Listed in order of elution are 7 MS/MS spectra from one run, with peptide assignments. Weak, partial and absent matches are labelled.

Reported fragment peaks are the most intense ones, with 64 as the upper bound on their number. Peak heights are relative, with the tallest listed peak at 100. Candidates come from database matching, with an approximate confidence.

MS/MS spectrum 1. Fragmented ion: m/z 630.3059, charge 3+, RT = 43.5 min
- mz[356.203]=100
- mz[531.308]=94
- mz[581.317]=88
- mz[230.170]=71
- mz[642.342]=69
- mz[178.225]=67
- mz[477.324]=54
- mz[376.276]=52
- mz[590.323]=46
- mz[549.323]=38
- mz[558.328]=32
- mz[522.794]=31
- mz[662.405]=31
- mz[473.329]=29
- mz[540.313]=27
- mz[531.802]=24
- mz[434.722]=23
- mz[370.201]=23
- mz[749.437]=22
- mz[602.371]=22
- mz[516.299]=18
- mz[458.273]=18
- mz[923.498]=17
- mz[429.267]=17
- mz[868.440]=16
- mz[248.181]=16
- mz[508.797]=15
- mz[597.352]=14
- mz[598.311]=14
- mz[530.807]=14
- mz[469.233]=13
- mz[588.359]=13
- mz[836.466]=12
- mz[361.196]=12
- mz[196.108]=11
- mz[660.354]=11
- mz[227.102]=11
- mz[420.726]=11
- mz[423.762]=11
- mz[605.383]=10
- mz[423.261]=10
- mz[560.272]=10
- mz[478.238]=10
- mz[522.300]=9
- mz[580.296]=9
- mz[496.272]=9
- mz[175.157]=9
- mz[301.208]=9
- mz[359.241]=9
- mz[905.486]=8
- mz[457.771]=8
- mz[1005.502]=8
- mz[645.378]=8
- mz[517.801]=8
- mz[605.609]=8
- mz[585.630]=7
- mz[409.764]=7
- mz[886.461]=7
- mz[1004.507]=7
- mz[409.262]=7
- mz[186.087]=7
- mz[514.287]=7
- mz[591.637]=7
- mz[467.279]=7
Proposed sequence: [TMT6plex]-AQSGS[Phospho]PESSSGQTK[TMT6plex]
Confidence: 99%
Alternative assignments: none
Modifications: a TMT 6/10/11-plex tag on the N-terminus, phosphorylation on S5 and a TMT 6/10/11-plex tag on K14
Chemical formula: C68[13C]8H128N19[15N]2O32P
Mass error: -1.2 ppm
Share of listed intensity explained: 30%
Taxon: Mus musculus
Peaks accounted for: 230.17: tag ion | 301.21: b1+ | 376.28: y1+ | 429.27: b2+ | 477.32: y2+ | 516.30: b3+ | 588.36: y3-NH3+ | 605.38: y3+ | 642.34: b5-H3PO4+ | 645.38: y4-NH3+ | 662.41: y4+ | 749.44: y5+ | 836.47: y6+ | 868.44: b7-H3PO4+ | 905.49: y7-H2O+ | 923.50: y7+

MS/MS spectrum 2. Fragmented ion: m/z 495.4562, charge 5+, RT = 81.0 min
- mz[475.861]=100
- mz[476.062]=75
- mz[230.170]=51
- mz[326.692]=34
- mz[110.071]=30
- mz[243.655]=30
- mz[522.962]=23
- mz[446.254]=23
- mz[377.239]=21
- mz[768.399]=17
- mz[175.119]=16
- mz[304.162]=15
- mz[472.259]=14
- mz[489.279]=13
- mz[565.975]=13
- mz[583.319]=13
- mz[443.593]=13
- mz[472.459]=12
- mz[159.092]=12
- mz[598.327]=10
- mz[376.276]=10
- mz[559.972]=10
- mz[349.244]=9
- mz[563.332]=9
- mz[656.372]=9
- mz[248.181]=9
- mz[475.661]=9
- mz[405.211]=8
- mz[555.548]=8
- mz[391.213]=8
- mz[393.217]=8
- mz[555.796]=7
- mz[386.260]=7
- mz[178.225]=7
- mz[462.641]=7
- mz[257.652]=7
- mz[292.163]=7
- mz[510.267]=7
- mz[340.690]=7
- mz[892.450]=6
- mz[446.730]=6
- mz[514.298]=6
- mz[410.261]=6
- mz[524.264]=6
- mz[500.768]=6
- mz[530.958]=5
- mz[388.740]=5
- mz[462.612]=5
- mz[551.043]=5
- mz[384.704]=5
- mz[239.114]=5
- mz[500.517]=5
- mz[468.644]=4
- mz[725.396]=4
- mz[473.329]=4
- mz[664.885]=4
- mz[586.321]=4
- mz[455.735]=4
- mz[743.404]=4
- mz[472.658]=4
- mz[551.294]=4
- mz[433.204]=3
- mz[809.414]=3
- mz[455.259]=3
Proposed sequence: [TMT6plex]-FHS[Phospho]PETHWK[TMT6plex]PVREER
Confidence: 99%
Alternative assignments: none
Modifications: a TMT 6/10/11-plex tag on the N-terminus, phosphorylation on S3 and a TMT 6/10/11-plex tag on K9
Chemical formula: C103[13C]8H168N29[15N]2O31P
Mass error: -0.9 ppm
Share of listed intensity explained: 65%
Taxon: Mus musculus
Peaks accounted for: 110.07: imm H | 159.09: imm W | 175.12: y1+ | 230.17: tag ion | 239.11: int. TH | 257.65: b2++ | 292.16: b3-H3PO4++ | 304.16: y2+ | 340.69: b4-H3PO4++ | 349.24: a1+ | 377.24: b1+ | 384.70: y6-NH3++ | 393.22: y6++ | 405.21: b5-H3PO4++ | 433.20: y3+ | 443.59: y8+++ | 455.74: b6-H3PO4++ | 475.86: precursor-H3PO4^5 | 476.06: precursor-H3PO4^5 13C | 489.28: y9+++ | 514.30: b2+ | 522.96: y10+++ | 524.26: b7-H3PO4++ | 563.33: y7-NH3++ | 565.98: y11+++ | 583.32: b3-H3PO4+ | 598.33: y12+++ | 656.37: y8-NH3++ | 664.89: y8++ | 768.40: y6-NH3+ | 809.41: b5-H3PO4+

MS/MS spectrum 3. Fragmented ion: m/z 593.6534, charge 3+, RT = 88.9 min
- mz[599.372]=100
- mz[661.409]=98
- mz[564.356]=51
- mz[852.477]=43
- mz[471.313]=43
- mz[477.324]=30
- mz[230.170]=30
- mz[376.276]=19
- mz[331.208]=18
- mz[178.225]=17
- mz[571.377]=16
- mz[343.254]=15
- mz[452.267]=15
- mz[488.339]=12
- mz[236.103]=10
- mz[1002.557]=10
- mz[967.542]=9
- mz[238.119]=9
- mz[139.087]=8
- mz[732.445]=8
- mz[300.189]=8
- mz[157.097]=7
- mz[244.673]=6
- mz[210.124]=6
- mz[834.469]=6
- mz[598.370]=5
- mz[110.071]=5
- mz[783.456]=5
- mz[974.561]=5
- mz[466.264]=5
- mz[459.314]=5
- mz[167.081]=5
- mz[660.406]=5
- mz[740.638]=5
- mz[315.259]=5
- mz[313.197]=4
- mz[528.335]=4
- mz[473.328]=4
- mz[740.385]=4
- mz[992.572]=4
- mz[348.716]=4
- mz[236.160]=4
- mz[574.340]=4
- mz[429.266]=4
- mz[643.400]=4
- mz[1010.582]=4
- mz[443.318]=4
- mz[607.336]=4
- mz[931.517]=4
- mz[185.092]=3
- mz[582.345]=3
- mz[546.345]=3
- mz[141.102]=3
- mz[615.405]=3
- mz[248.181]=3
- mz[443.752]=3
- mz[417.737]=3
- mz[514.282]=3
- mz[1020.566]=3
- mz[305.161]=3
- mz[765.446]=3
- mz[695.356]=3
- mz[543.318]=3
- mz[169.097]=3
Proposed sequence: [TMT6plex]-AGLQSPPAS[Phospho]PSTK[TMT6plex]
Confidence: 70%
Alternative assignments: none
Peaks accounted for: 141.10: int. PA-CO | 157.10: int. SP-CO | 167.08: int. SP-H2O | 169.10: int. PA | 185.09: int. SP | 230.17: tag ion | 331.21: y4++ | 376.28: y1+ | 443.32: a3+ | 459.31: y2-H2O+ | 471.31: b3+ | 477.32: y2+ | 546.35: y3-H2O+ | 564.36: y3+ | 571.38: a4+ | 582.35: b4-NH3+ | 599.37: b4+ | 643.40: y4-H2O+ | 661.41: y4+ | 765.45: b6-H2O+ | 783.46: b6+ | 1020.57: b9-H3PO4+

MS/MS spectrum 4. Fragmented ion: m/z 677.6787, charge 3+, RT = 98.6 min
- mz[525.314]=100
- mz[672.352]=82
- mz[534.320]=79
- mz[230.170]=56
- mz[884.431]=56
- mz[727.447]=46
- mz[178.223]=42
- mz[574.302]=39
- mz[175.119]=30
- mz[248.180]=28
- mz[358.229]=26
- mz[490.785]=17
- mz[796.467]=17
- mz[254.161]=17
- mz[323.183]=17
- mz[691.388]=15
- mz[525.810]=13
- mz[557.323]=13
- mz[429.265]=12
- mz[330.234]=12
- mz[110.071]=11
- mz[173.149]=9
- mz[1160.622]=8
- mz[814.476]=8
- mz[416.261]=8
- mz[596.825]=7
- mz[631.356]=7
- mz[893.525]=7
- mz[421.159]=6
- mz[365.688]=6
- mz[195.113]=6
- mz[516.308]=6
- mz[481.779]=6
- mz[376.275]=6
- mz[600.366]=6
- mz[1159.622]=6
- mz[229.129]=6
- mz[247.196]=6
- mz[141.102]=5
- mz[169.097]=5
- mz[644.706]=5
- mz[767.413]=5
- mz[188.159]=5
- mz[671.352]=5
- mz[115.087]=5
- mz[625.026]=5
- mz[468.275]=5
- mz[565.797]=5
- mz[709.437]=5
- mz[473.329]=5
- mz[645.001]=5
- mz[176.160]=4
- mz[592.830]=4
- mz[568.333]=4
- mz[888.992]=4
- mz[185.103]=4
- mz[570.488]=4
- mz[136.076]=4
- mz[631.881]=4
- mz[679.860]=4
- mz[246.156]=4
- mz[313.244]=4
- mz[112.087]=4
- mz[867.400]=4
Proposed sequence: [TMT6plex]-QAQDPDPRS[Phospho]PTLGIAR
Confidence: 98%
Alternative assignments: none
Modifications: a TMT 6/10/11-plex tag on the N-terminus and phosphorylation on S9
Chemical formula: C80[13C]4H141N25[15N]O30P
Mass error: -0.3 ppm
Share of listed intensity explained: 58%
Taxon: Mus musculus
Peaks accounted for: 112.09: imm R-NH3 | 175.12: y1+ | 229.13: y2-NH3+ | 230.17: tag ion | 246.16: y2+ | 254.16: int. PR | 330.23: a1+ | 358.23: b1+ | 416.26: y4+ | 421.16: int. PRS[Phospho] | 429.27: b2+ | 525.31: y10-H3PO4++ | 557.32: b3+ | 574.30: y10++ | 631.36: y12-H3PO4++ | 672.35: b4+ | 709.44: y7-H2O+ | 727.45: y7+ | 796.47: y8-H3PO4+ | 867.40: b6-NH3+ | 884.43: b6+

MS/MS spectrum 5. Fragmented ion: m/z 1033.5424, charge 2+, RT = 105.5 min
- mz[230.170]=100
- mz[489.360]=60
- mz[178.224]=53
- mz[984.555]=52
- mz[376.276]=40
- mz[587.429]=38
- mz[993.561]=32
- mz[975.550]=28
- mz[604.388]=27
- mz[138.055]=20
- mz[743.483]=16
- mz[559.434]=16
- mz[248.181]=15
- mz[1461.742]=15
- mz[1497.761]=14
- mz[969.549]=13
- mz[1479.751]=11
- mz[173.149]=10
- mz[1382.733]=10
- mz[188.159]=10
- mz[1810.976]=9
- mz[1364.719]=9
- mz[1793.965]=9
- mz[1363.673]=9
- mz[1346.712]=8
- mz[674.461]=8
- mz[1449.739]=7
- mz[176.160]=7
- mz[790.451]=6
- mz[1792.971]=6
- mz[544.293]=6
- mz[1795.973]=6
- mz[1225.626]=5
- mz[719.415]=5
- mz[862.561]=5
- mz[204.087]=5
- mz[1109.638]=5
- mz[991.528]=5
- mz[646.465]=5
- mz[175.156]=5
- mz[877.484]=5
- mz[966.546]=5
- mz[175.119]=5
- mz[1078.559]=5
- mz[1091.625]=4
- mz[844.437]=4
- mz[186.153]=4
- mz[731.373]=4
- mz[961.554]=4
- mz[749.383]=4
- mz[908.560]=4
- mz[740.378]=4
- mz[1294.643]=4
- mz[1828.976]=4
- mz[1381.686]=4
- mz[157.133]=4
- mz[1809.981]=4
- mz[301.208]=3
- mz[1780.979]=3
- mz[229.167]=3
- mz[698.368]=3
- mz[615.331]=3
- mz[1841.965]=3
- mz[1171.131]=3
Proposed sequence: [TMT6plex]-K[TMT6plex]SS[Phospho]FSNSADDIK[TMT6plex]
Confidence: 98%
Alternative assignments: none
Modifications: a TMT 6/10/11-plex tag on the N-terminus, a TMT 6/10/11-plex tag on K1, phosphorylation on S3 and a TMT 6/10/11-plex tag on K12
Chemical formula: C78[13C]12H148N18[15N]3O31P
Mass error: +0.1 ppm
Share of listed intensity explained: 53%
Taxon: Mus musculus
Peaks accounted for: 230.17: tag ion | 376.28: y1+ | 489.36: y2+ | 559.43: a1+ | 587.43: b1+ | 604.39: y3+ | 646.47: a2+ | 674.46: b2+ | 719.42: y4+ | 740.38: b10-H3PO4++ | 743.48: b3-H3PO4+ | 790.45: y5+ | 877.48: y6+ | 984.56: precursor-H3PO4++ | 991.53: y7+ | 1078.56: y8+ | 1091.63: b6-H3PO4+ | 1225.63: y9+ | 1294.64: y10-H3PO4+ | 1364.72: b9-H3PO4+ | 1381.69: y11-H3PO4+ | 1479.75: b10-H3PO4+

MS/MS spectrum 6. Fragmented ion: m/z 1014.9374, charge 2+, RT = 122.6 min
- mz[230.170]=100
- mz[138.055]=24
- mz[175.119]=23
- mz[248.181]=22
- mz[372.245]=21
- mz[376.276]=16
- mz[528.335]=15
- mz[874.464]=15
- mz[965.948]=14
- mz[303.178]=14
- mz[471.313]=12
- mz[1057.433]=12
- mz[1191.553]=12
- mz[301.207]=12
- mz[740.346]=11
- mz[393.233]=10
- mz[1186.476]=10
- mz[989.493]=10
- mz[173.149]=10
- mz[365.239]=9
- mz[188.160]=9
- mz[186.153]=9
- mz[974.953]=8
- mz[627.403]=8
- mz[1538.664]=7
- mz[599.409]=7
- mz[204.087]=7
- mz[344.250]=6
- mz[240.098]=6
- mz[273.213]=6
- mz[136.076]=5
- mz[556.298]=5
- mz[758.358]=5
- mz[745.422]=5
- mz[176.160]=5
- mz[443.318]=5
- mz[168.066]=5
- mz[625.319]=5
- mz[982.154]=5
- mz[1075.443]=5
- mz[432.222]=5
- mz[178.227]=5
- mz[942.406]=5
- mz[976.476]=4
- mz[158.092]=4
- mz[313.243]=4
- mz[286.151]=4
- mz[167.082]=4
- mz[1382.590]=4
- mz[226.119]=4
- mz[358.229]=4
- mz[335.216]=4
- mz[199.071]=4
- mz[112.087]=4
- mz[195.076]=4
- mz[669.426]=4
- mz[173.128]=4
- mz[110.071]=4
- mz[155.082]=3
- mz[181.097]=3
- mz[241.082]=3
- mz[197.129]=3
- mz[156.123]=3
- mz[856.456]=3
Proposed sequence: [TMT6plex]-YYS[Phospho]DSDDELTVEQR
Confidence: 90%
Alternative assignments: [TMT6plex]-YYSDS[Phospho]DDELTVEQR (5%)
The peaks do not settle the modification site.
Modifications: a TMT 6/10/11-plex tag on the N-terminus and phosphorylation on S3
Chemical formula: C80[13C]4H127N19[15N]O36P
Mass error: +1.9 ppm
Share of listed intensity explained: 50%
Taxon: Mus musculus
Peaks accounted for, taking the likeliest candidate: 112.09: imm R-NH3 | 136.08: imm Y | 158.09: y1-NH3+ | 175.12: y1+ | 230.17: tag ion | 286.15: y2-NH3+ | 303.18: y2+ | 365.24: a1+ | 393.23: b1+ | 432.22: y3+ | 556.30: b2+ | 625.32: b3-H3PO4+ | 740.35: b4-H3PO4+ | 745.42: y6+ | 856.46: y7-H2O+ | 874.46: y7+ | 942.41: b6-H3PO4+ | 965.95: precursor-H3PO4++ | 989.49: y8+ | 1057.43: b7-H3PO4+ | 1186.48: b8-H3PO4+ | 1191.55: y10+ | 1538.66: y13-H3PO4+

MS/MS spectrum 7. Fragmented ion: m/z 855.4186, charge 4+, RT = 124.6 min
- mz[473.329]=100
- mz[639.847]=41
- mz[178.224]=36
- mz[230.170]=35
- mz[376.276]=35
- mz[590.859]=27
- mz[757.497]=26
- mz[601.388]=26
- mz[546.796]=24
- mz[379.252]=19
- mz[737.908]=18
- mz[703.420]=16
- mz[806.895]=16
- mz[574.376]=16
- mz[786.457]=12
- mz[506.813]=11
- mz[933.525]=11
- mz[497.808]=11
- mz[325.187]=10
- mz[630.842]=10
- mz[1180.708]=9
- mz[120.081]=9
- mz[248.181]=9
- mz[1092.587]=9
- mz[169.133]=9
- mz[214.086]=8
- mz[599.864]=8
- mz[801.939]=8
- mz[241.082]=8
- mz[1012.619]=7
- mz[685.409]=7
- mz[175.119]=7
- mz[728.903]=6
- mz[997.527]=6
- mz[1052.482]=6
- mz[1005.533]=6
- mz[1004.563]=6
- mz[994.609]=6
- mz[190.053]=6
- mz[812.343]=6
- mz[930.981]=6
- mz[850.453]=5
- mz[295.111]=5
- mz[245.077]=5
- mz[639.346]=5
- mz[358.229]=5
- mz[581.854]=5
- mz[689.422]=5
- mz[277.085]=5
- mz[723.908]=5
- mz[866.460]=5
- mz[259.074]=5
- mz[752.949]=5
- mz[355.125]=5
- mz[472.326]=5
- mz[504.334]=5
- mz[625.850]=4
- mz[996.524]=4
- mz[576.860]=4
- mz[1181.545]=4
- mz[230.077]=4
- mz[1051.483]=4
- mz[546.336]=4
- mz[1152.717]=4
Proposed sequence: [TMT6plex]-TK[TMT6plex]S[Phospho]PGTPAPVQEENDC[Carbamidomethyl]TAFM[Oxidation]ETPK[TMT6plex]
Confidence: 90%
Alternative assignments: [TMT6plex]-T[Phospho]K[TMT6plex]SPGTPAPVQEENDC[Carbamidomethyl]TAFM[Oxidation]ETPK[TMT6plex] (10%)
The peaks do not settle the modification site.
Modifications: a TMT 6/10/11-plex tag on the N-terminus, a TMT 6/10/11-plex tag on K2, phosphorylation on S3, carbamidomethylation on C16, oxidation on M20 and a TMT 6/10/11-plex tag on K24
Chemical formula: C135[13C]12H236N32[15N]3O51PS2
Mass error: +0.3 ppm
Share of listed intensity explained: 69%
Taxon: Mus musculus
Peaks accounted for, taking the likeliest candidate: 120.08: imm F | 230.08: int. ND | 230.17: tag ion | 259.07: int. M[Oxidation]E-H2O | 277.09: int. M[Oxidation]E | 295.11: int. FM[Oxidation] | 325.19: int. PVQ | 376.28: y1+ | 379.25: b3-H3PO4++ | 473.33: y2+ | 506.81: b6-H3PO4++ | 546.80: b6-H2O++ | 574.38: y3+ | 590.86: b8-H3PO4++ | 630.84: b8-H2O++ | 639.85: b8++ | 685.41: y4-H2O+ | 703.42: y4+ | 728.90: b10-H2O++ | 737.91: b10++ | 752.95: b11-H3PO4++ | 757.50: b3-H3PO4+ | 786.46: y5-CH4SO+ | 801.94: b11++ | 850.45: y5+ | 866.46: b12++ | 930.98: b13++ | 933.53: y6-CH4SO+ | 996.52: b15-H3PO4++ | 997.53: y6+ | 1004.56: y7-CH4SO+ | 1012.62: b6-H3PO4+ | 1092.59: b6-H2O+ | 1180.71: b8-H3PO4+

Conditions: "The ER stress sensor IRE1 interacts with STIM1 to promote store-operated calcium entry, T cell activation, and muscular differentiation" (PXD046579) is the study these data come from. The biological material was derived from Mus musculus. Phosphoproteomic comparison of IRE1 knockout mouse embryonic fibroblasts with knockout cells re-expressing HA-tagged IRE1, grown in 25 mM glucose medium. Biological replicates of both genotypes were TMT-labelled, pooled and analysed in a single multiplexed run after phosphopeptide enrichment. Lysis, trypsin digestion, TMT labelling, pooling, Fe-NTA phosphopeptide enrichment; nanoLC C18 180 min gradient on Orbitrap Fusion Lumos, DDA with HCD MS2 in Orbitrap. Recorded for this sample: strain: mouse embryonic fibroblasts; material: cells; medium: 25 mM glucose medium; extract: Fe-NTA phosphopeptide enrichment; mixed genotypes: IRE1 knockout and IRE1 knockout with IRE1-HA re-expression. Proteolysis: trypsin. Instrument: Orbitrap Fusion Lumos; fragmentation: HCD.